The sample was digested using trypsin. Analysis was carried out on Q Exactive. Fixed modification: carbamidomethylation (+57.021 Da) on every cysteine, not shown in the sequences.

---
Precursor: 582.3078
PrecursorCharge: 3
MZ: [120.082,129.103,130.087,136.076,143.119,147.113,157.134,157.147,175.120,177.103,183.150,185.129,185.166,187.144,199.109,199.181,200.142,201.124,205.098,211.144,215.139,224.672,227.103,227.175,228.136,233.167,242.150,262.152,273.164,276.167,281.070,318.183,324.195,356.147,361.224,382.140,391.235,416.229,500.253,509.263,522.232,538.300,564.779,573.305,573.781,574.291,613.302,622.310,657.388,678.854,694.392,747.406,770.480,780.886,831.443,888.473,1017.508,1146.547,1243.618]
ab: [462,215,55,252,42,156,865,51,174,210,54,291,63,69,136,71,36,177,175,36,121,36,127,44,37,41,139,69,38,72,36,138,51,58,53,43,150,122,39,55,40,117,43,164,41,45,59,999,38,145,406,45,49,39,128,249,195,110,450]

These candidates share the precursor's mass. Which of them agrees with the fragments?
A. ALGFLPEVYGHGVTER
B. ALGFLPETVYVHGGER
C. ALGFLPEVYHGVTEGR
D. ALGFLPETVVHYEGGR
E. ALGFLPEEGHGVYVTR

ALGFLPEEGHGVYVTR, choice E.

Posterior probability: 0.99
Annotation:
* 175.12 = y1+
* 276.17 = y2+
* 538.30 = y4+
* 694.39 = y6+
* 831.44 = y7+
* 416.23 = y7++
* 888.47 = y8+
* 1017.51 = y9+
* 509.26 = y9++
* 1146.55 = y10+
* 573.78 = y10++
* 1243.62 = y11+
* 622.31 = y11++
* 678.85 = y12++
* 780.89 = y14++
* 185.13 = b2+
* 242.15 = b3+
* 500.25 = y9-H2O++
* 564.78 = y10-H2O++
* 613.30 = y11-H2O++
* 157.13 = a2+
* 177.10 = int. GF-CO
* 183.15 = int. LP-CO
* 199.11 = int. PE-CO
* 201.12 = int. VT
* 205.10 = int. GF
* 211.14 = int. LP
* 227.10 = int. PE
* 318.18 = int. LGF
* 356.15 = int. PEE
* 120.08 = immonium F
* 136.08 = immonium Y